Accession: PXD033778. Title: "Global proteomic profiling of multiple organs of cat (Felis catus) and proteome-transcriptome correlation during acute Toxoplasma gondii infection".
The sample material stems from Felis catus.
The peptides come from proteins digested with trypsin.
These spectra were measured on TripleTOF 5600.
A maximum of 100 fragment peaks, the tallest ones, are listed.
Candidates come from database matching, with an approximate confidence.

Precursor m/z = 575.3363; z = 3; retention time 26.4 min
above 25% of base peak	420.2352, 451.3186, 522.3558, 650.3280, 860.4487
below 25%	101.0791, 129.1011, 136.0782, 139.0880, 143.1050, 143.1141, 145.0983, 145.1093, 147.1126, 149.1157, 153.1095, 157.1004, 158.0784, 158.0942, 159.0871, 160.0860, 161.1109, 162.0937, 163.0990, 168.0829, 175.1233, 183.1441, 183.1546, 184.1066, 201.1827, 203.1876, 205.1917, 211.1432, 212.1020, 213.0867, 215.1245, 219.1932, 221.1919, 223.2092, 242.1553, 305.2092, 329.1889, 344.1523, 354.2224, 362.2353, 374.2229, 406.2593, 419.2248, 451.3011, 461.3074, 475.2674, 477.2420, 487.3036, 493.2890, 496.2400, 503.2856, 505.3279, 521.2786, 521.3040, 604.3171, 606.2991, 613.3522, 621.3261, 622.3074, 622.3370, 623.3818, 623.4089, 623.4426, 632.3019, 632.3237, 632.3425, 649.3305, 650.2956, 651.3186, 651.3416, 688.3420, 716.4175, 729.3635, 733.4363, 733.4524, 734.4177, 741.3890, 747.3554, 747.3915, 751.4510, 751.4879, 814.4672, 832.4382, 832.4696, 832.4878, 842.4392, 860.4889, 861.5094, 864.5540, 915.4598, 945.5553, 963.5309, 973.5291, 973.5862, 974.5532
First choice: (itraq8)-DTEPLIQTAK(itraq8)
Reliability: 99%
Other candidates: n/a
Chemical formula: C62[13C]14H130N18[15N]2O24 | Calculated monoisotopic mass: 1722.9977 Da | Error: -6.2 ppm | Explained intensity: 39% | Bonds covered: 9 of 9 | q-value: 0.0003 | Order not fixed by the main ion series: none
Assignments: b1 420.2352 | y1 451.3186 | a2 493.2890 | b2-18 503.2856 | y2-17 505.3279 | b2 521.2786 | y2 522.3558 | a3 622.3370 | y3 623.4089 | b3-18 632.3237 | b3 650.3280 | b4-18 729.3635 | y4-18 733.4524 | b4 747.3915 | y4 751.4510 | y5 864.5540